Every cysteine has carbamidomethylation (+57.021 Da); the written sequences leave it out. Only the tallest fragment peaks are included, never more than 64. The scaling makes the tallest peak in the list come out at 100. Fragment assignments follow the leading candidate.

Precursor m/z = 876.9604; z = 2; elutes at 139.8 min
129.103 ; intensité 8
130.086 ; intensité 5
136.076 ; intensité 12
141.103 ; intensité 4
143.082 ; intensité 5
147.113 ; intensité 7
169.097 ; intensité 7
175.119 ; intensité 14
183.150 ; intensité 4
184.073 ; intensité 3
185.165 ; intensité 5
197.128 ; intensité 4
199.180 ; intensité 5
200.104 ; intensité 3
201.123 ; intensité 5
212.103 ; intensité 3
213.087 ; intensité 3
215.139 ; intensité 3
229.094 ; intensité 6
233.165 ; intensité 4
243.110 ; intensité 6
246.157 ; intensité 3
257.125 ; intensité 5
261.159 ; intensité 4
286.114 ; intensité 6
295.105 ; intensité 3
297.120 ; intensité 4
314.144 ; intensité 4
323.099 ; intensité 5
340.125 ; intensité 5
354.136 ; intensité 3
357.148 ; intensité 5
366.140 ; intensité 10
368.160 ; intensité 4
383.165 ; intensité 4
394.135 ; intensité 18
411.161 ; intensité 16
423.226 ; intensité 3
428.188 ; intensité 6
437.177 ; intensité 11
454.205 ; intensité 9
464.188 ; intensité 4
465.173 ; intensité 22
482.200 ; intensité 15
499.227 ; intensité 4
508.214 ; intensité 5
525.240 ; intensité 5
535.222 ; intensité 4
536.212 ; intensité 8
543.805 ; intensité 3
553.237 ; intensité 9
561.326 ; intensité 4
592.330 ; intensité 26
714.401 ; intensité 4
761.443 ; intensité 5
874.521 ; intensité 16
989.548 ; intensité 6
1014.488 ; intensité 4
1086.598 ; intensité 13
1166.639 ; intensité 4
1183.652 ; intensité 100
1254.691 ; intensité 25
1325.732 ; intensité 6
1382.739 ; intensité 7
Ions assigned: 175.119 y1; 246.157 y2; 761.443 y7; 874.521 y8; 989.548 y9; 1086.598 y10; 543.805 y10^2; 1183.652 y11; 592.330 y11^2; 1254.691 y12; 1325.732 y13; 1382.739 y14; 143.082 b2; 257.125 b3; 428.188 b5; 499.227 b6; 411.161 b5-NH3; 482.200 b6-NH3; 553.237 b7-NH3; 141.103 internal AP-CO; 169.097 internal AP; 200.104 internal GAA; 201.123 internal LS; 213.087 internal PD; 229.094 internal NN; 243.110 internal NGA; 286.114 internal NNG; 423.226 internal PPDL
Possible identities: {"AANNGAAPPDLSLMALAR": "99%"}
Modifications: none | Formula: C74H125N23O24S | Error: +4.2 ppm | Intensity explained: 60% | Backbone bonds with an ion: 12 of 17

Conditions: Species in the dataset: Caenorhabditis elegans and Homo sapiens. The proteins had been digested by trypsin. The spectra come from Q Exactive HF, and fragmentation was by HCD.